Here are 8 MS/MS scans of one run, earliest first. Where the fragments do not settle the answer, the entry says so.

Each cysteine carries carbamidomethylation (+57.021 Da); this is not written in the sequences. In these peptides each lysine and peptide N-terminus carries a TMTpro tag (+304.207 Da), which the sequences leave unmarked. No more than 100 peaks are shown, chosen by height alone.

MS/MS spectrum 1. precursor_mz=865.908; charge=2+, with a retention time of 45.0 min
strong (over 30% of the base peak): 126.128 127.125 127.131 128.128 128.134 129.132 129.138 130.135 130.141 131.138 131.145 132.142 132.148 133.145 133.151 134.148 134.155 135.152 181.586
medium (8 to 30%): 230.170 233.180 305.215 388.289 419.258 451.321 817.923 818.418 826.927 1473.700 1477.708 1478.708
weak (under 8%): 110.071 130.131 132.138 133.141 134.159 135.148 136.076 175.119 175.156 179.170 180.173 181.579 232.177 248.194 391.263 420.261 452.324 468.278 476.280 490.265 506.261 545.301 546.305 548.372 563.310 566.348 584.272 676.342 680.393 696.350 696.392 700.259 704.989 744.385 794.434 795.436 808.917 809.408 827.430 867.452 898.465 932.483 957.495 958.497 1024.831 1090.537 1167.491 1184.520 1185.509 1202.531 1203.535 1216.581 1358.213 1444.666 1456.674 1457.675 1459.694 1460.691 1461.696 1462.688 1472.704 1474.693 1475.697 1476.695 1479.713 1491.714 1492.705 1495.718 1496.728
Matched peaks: y1 = 451.321 | y2 = 566.348 | y3 = 680.393 | y4 = 794.434 | y5 = 957.495 | b1 = 419.258 | b2 = 476.280 | b3-98 = 545.301 | b4-98 = 676.342 | a1 = 391.263 | immonium Y = 136.076 | tag ion = 305.215 | reporter = 126.128 | reporter = 127.125 | reporter = 127.131 | reporter = 128.128 | reporter = 128.134 | reporter = 129.132 | reporter = 129.138 | reporter = 130.131 | reporter = 130.135 | reporter = 130.141 | reporter = 131.138 | reporter = 131.145 | reporter = 132.138 | reporter = 132.142 | reporter = 132.148 | reporter = 133.141 | reporter = 133.145 | reporter = 133.151 | reporter = 134.148 | reporter = 134.155 | reporter = 134.159 | reporter = 135.148 | reporter = 135.152 | b1+i = 420.261 | y1+i = 452.324
Sequence: NGS[Phospho]MYNNDK [95%]
Monoisotopic mass: 1729.7992 Da; Intensity explained: 82%

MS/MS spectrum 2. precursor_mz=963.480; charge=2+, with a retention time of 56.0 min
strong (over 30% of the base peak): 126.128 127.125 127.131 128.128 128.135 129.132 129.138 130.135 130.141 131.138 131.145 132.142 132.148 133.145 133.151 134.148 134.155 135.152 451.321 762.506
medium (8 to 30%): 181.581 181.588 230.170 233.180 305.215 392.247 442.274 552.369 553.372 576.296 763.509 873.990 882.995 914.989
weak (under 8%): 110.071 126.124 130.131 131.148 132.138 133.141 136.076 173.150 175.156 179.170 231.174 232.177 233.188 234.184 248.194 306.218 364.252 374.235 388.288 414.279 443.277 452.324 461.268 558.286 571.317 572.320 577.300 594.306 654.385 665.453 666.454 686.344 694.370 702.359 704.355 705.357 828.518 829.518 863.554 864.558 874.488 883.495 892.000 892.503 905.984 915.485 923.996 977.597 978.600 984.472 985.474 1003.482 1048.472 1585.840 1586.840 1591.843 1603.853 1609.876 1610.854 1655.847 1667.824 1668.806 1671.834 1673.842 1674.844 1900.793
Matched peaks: y1 = 451.321 | y2 = 552.369 | y3 = 665.453 | y4 = 762.506 | y5 = 863.554 | y6 = 977.597 | b1 = 392.247 | b2-98 = 461.268 | b3-98 = 576.296 | b4-98 = 704.355 | a1 = 364.252 | tag ion = 305.215 | reporter = 126.124 | reporter = 126.128 | reporter = 127.125 | reporter = 127.131 | reporter = 128.128 | reporter = 128.135 | reporter = 129.132 | reporter = 129.138 | reporter = 130.131 | reporter = 130.135 | reporter = 130.141 | reporter = 131.138 | reporter = 131.145 | reporter = 131.148 | reporter = 132.138 | reporter = 132.142 | reporter = 132.148 | reporter = 133.141 | reporter = 133.145 | reporter = 133.151 | reporter = 134.148 | reporter = 134.155 | reporter = 135.152 | tag ion+i = 306.218 | y1+i = 452.324 | y2+i = 553.372 | b3-98+i = 577.300 | y3+i = 666.454 | b4-98+i = 705.357 | y4+i = 763.509 | y6+i = 978.600
Sequence: SS[Phospho]DQM[Oxidation]NTPLTK [95%]
Monoisotopic mass: 1924.9462 Da; Intensity explained: 84%

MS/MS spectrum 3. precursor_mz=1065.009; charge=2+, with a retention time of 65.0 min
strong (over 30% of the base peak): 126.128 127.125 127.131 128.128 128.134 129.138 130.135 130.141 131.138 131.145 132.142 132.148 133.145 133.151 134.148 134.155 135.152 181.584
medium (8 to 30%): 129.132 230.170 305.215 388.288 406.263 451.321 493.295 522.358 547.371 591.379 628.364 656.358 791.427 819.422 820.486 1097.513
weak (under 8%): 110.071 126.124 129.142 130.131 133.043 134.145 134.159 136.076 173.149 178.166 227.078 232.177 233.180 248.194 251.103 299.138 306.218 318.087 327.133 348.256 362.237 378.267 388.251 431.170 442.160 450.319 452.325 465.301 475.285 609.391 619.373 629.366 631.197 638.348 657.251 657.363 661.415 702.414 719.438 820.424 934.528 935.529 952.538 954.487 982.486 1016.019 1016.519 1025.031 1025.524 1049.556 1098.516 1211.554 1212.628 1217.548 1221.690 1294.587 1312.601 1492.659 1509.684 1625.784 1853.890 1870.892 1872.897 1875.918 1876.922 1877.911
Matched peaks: y1 = 451.321 | y2 = 522.358 | b1 = 406.263 | b2 = 493.295 | b3 = 656.358 | b4 = 819.422 | b5 = 982.486 | b6 = 1097.513 | b7 = 1211.554 | b8 = 1312.601 | y3-98 = 591.379 | y4-98 = 719.438 | y5-98 = 820.486 | y6-98 = 934.528 | y7-98 = 1049.556 | y8-98 = 1212.628 | y11-98 = 1625.784 | b2-18 = 475.285 | b3-18 = 638.348 | b8-18 = 1294.587 | b10-98 = 1509.684 | a1 = 378.267 | a2 = 465.301 | a3 = 628.364 | a4 = 791.427 | a5 = 954.487 | precursor-98^2 = 1016.019 | SY internal = 251.103 | YY-28 internal = 299.138 | YY internal = 327.133 | YYD internal = 442.160 | immonium Y = 136.076 | tag ion = 305.215 | reporter = 126.124 | reporter = 126.128 | reporter = 127.125 | reporter = 127.131 | reporter = 128.128 | reporter = 128.134 | reporter = 129.132 | reporter = 129.138 | reporter = 129.142 | reporter = 130.131 | reporter = 130.135 | reporter = 130.141 | reporter = 131.138 | reporter = 131.145 | reporter = 132.142 | reporter = 132.148 | reporter = 133.145 | reporter = 133.151 | reporter = 134.145 | reporter = 134.148 | reporter = 134.155 | reporter = 134.159 | reporter = 135.152 | tag ion+i = 306.218 | y1+i = 452.325 | a3+i = 629.366 | b3+i = 657.363 | b4+i = 820.424 | y6-98+i = 935.529 | precursor-98^2+i = 1016.519 | b6+i = 1098.516
Sequence: TSYYYDNTQS[Phospho]AK [98%]
Monoisotopic mass: 2128.0011 Da; Intensity explained: 89%

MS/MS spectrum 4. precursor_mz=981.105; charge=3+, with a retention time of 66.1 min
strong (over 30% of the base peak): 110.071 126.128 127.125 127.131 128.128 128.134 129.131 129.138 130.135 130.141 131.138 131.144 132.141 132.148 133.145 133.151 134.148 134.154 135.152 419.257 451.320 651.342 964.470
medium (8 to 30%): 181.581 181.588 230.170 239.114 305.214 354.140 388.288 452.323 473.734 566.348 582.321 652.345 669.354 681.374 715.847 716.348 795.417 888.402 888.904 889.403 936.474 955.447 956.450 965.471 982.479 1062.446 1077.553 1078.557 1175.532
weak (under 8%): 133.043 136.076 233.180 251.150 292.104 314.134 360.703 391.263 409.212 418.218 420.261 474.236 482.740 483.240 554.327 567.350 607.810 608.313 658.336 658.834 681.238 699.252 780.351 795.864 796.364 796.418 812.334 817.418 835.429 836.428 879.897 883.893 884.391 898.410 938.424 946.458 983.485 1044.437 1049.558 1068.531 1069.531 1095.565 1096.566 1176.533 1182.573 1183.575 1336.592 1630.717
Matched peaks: y1 = 451.320 | y2 = 566.348 | y3 = 681.374 | y4 = 795.417 | y5 = 955.447 | y6 = 1068.531 | y7 = 1182.573 | y12^2 = 883.893 | b1 = 419.257 | b2 = 582.321 | b6 = 1062.446 | b7 = 1175.532 | y5-17 = 938.424 | b3-98 = 651.342 | b5-98 = 835.429 | b6-98 = 964.470 | b6-18 = 1044.437 | b7-98 = 1077.553 | b8-98^2 = 607.810 | b9-98^2 = 658.336 | b10-98^2 = 715.847 | b11-98^2 = 795.864 | b13-98^2 = 888.402 | a1 = 391.263 | a2 = 554.327 | HT internal = 239.114 | IH internal = 251.150 | PSE internal = 314.134 | HTD internal = 354.140 | immonium H = 110.071 | immonium C(cam) = 133.043 | immonium Y = 136.076 | tag ion = 305.214 | reporter = 126.128 | reporter = 127.125 | reporter = 127.131 | reporter = 128.128 | reporter = 128.134 | reporter = 129.131 | reporter = 129.138 | reporter = 130.135 | reporter = 130.141 | reporter = 131.138 | reporter = 131.144 | reporter = 132.141 | reporter = 132.148 | reporter = 133.145 | reporter = 133.151 | reporter = 134.148 | reporter = 134.154 | reporter = 135.152 | b1+i = 420.261 | y1+i = 452.323 | y2+i = 567.350 | b8-98^2+i = 608.313 | b3-98+i = 652.345 | b9-98^2+i = 658.834 | b10-98^2+i = 716.348 | b11-98^2+i = 796.364 | y4+i = 796.418 | b5-98+i = 836.428 | y12^2+i = 884.391 | b13-98^2+i = 888.904 | b13-98^2+2i = 889.403 | y5+i = 956.450 | b6-98+i = 965.471 | y6+i = 1069.531 | b7-98+i = 1078.557 | b7+i = 1176.533 | y7+i = 1183.575
Sequence: NYS[Phospho]PSEIHTDCANICNDDK [50%]; else NYSPS[Phospho]EIHTDCANICNDDK [25%]; else NYSPS[Phospho]ELHTDCANICNDDK [20%]

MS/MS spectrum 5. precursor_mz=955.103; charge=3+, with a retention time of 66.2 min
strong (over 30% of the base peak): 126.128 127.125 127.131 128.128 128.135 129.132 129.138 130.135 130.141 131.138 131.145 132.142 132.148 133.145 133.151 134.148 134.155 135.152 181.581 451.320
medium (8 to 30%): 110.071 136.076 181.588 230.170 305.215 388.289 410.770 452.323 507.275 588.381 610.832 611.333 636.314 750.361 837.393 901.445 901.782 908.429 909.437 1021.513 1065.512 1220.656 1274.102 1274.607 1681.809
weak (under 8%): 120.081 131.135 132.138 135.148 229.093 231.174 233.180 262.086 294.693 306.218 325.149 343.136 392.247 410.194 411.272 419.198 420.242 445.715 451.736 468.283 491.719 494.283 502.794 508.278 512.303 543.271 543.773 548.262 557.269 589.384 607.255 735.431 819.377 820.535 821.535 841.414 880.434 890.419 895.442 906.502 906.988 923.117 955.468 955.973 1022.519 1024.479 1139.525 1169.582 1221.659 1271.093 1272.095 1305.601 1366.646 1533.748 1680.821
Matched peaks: y1 = 451.320 | y4 = 820.535 | y4^2 = 410.770 | y5^2 = 468.283 | b1 = 392.247 | b2 = 507.275 | b3 = 636.314 | b4 = 750.361 | b5 = 837.393 | b6 = 908.429 | b7 = 1021.513 | y6-98^2 = 502.794 | y6-17^2 = 543.271 | y8-98 = 1220.656 | y8-98^2 = 610.832 | y16-98^2 = 1065.512 | b5-18 = 819.377 | b6-18 = 890.419 | b10-64 = 1366.646 | a6 = 880.434 | immonium F = 120.081 | tag ion = 305.215 | reporter = 126.128 | reporter = 127.125 | reporter = 127.131 | reporter = 128.128 | reporter = 128.135 | reporter = 129.132 | reporter = 129.138 | reporter = 130.135 | reporter = 130.141 | reporter = 131.135 | reporter = 131.138 | reporter = 131.145 | reporter = 132.138 | reporter = 132.142 | reporter = 132.148 | reporter = 133.145 | reporter = 133.151 | reporter = 134.148 | reporter = 134.155 | reporter = 135.148 | reporter = 135.152 | tag ion+i = 306.218 | y4^2+i = 411.272 | y1+i = 452.323 | b2+i = 508.278 | y6-17^2+i = 543.773 | y8-98^2+i = 611.333 | b6+i = 909.437 | b7+i = 1022.519 | y8-98+i = 1221.659
Sequence: SDENSAIFM[Oxidation]DDSES[Phospho]DVNRK [95%]
Monoisotopic mass: 2862.2876 Da; Intensity explained: 79%

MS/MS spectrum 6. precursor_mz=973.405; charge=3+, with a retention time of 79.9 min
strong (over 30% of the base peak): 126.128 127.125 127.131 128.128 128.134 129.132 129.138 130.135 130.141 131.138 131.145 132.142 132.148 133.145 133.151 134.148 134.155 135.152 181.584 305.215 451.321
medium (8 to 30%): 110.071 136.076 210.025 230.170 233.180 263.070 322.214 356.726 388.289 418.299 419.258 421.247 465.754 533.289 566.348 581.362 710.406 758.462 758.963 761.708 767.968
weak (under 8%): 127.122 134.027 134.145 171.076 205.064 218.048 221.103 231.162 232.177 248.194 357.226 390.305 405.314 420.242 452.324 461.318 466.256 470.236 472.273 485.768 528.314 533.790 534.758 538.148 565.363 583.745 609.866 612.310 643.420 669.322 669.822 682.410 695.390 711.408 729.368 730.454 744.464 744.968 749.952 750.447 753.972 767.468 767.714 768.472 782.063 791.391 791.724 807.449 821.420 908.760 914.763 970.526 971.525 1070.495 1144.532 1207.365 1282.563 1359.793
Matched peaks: y1 = 451.321 | y2 = 566.348 | y3 = 695.390 | b1 = 418.299 | b2 = 581.362 | b3 = 710.406 | y6-17 = 1070.495 | b5-98^2 = 465.754 | b8-98^2 = 669.322 | a1 = 390.305 | a3 = 682.410 | immonium H = 110.071 | immonium Y = 136.076 | tag ion = 305.215 | reporter = 126.128 | reporter = 127.122 | reporter = 127.125 | reporter = 127.131 | reporter = 128.128 | reporter = 128.134 | reporter = 129.132 | reporter = 129.138 | reporter = 130.135 | reporter = 130.141 | reporter = 131.138 | reporter = 131.145 | reporter = 132.142 | reporter = 132.148 | reporter = 133.145 | reporter = 133.151 | reporter = 134.145 | reporter = 134.148 | reporter = 134.155 | reporter = 135.152 | y1+i = 452.324 | b5-98^2+i = 466.256 | b8-98^2+i = 669.822 | b3+i = 711.408
Sequence: LYEHT[Phospho]YEDNS[Phospho]DDNYEDK [75%]; else LYEHT[Phospho]YEDNSDDNY[Phospho]EDK [15%]; else LYEHT[Phospho]Y[Phospho]EDNSDDNYEDK [5%]
The doubt is over which residue is modified.

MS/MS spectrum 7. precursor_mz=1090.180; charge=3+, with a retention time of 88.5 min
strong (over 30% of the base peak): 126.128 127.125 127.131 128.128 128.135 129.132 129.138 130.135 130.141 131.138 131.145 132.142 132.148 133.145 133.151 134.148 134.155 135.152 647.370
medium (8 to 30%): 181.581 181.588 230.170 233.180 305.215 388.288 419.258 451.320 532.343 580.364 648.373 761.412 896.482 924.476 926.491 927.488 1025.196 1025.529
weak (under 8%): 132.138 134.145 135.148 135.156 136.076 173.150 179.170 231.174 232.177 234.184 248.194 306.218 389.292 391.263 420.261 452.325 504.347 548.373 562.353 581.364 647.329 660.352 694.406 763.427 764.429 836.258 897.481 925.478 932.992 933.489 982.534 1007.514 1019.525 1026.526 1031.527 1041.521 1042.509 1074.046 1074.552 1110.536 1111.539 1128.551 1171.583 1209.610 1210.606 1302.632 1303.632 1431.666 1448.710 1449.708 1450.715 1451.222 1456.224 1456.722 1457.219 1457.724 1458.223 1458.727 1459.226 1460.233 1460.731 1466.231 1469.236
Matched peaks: y1 = 451.320 | y2 = 580.364 | y3 = 694.406 | b1 = 419.258 | b2 = 532.343 | b3 = 647.370 | b4 = 761.412 | b5 = 924.476 | b8 = 1302.632 | b9 = 1431.666 | y2-18 = 562.353 | y4-98 = 763.427 | y5-98 = 926.491 | y6-98 = 1041.521 | b6-18 = 1007.514 | b13-98^2 = 1074.046 | a1 = 391.263 | a2 = 504.347 | a5 = 896.482 | immonium Y = 136.076 | tag ion = 305.215 | reporter = 126.128 | reporter = 127.125 | reporter = 127.131 | reporter = 128.128 | reporter = 128.135 | reporter = 129.132 | reporter = 129.138 | reporter = 130.135 | reporter = 130.141 | reporter = 131.138 | reporter = 131.145 | reporter = 132.138 | reporter = 132.142 | reporter = 132.148 | reporter = 133.145 | reporter = 133.151 | reporter = 134.145 | reporter = 134.148 | reporter = 134.155 | reporter = 135.148 | reporter = 135.152 | reporter = 135.156 | tag ion+i = 306.218 | b1+i = 420.261 | y1+i = 452.325 | y2+i = 581.364 | b3+i = 648.373 | y4-98+i = 764.429 | a5+i = 897.481 | b5+i = 925.478 | y5-98+i = 927.488 | b13-98^2+i = 1074.552 | b8+i = 1303.632
Sequence: NLDNYTYNEKVS[Phospho]DYS[Phospho]NEK [99%]
Monoisotopic mass: 3267.5196 Da; Intensity explained: 86%

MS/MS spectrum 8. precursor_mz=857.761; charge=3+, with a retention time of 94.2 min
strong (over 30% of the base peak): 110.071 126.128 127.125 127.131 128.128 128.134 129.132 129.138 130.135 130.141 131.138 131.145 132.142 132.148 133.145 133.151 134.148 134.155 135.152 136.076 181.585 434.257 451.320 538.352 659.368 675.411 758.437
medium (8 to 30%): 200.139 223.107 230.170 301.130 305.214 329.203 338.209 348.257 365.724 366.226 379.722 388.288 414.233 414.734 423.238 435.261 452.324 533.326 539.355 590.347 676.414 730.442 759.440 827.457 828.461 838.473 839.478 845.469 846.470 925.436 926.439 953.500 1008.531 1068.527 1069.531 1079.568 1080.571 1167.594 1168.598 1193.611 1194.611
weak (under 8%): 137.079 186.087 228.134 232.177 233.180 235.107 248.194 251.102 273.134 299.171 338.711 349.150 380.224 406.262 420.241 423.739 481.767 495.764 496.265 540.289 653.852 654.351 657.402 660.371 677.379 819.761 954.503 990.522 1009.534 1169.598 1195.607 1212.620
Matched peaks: y1 = 451.320 | y2 = 538.352 | y3 = 675.411 | y3^2 = 338.209 | y4 = 838.473 | y5 = 953.500 | y6 = 1068.527 | y7 = 1167.594 | b1 = 434.257 | b2 = 533.326 | b3 = 590.347 | y3-18 = 657.402 | y3-18^2 = 329.203 | b4-98 = 659.368 | b5-98 = 758.437 | b6-98 = 845.469 | b6-18 = 925.436 | b7-98 = 1008.531 | b8-98 = 1079.568 | b9-98 = 1193.611 | a1 = 406.262 | AN internal = 186.087 | NI-28 internal = 200.139 | SY-28 internal = 223.107 | NI internal = 228.134 | YA internal = 235.107 | SY internal = 251.102 | YH-28 internal = 273.134 | ANI internal = 299.171 | YH internal = 301.130 | YAN internal = 349.150 | immonium H = 110.071 | immonium Y = 136.076 | tag ion = 305.214 | reporter = 126.128 | reporter = 127.125 | reporter = 127.131 | reporter = 128.128 | reporter = 128.134 | reporter = 129.132 | reporter = 129.138 | reporter = 130.135 | reporter = 130.141 | reporter = 131.138 | reporter = 131.145 | reporter = 132.142 | reporter = 132.148 | reporter = 133.145 | reporter = 133.151 | reporter = 134.148 | reporter = 134.155 | reporter = 135.152 | immonium Y+i = 137.079 | y3^2+i = 338.711 | b1+i = 435.261 | y1+i = 452.324 | y2+i = 539.355 | b4-98+i = 660.371 | y3+i = 676.414 | b5-98+i = 759.440 | y4+i = 839.478 | b6-98+i = 846.470 | b6-18+i = 926.439 | y5+i = 954.503 | b7-98+i = 1009.534 | y6+i = 1069.531 | b8-98+i = 1080.571 | y7+i = 1168.598 | y7+2i = 1169.598 | b9-98+i = 1194.611 | b9-98+2i = 1195.607
Sequence: EVGS[Phospho]VSYANIVDDYHSK [70%]; else EVGSVS[Phospho]YANIVDDYHSK [25%]
The doubt is over which residue is modified.

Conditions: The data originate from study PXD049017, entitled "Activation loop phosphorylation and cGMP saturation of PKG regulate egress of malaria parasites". In terms of species, the sample is from Plasmodium falciparum 3D7. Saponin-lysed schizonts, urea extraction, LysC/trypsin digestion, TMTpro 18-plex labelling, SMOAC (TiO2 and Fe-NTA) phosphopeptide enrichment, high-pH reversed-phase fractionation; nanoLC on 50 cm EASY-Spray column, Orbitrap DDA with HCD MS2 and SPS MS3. Sample details: strain: 3D7; material: schizonts; treatment: compound 2 for 2 h then washout for 15 min; extract: phosphopeptides (SMOAC TiO2 and Fe-NTA), high pH reversed-phase fraction; tmt mix: PKG-GFP control, pkg T695A and pkg T695E lines (rapamycin treated), 3 biological x 2 technical replicates; fraction: 4. Proteins were proteolysed with trypsin. Instrument: Orbitrap Eclipse (fragmentation by HCD).